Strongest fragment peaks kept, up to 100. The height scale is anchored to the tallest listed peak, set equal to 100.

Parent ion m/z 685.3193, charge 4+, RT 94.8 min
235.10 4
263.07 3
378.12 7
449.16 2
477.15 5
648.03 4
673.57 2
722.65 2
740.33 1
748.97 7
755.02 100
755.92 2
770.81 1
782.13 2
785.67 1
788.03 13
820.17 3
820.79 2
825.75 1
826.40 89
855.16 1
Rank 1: DFDVPFAHTPAFVGSHVDGYDSMVK
Confidence in the match: 0.90
Modifications: none
Chemical formula: C125H176N30O38S
Theoretical neutral mass: 2737.2483 Da
Bond coverage: 4 of 24
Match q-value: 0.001
Residues the ladder does not order: D1-F2, P5-V13, G14-K25
Fragment matches:
755.02	y21^3+
826.40	y23^3+
788.03	y22^3+ or b22^3+
378.12	b3
477.15	b4
235.10	a2
648.03	y12^2+
263.07	b2
449.16	a4

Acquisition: The protein sample was treated with trypsin for digestion. The peptide ions were fragmented by CID; the mass spectrometer was LTQ Orbitrap. Expect fragment mass errors of up to 0.5 m/z.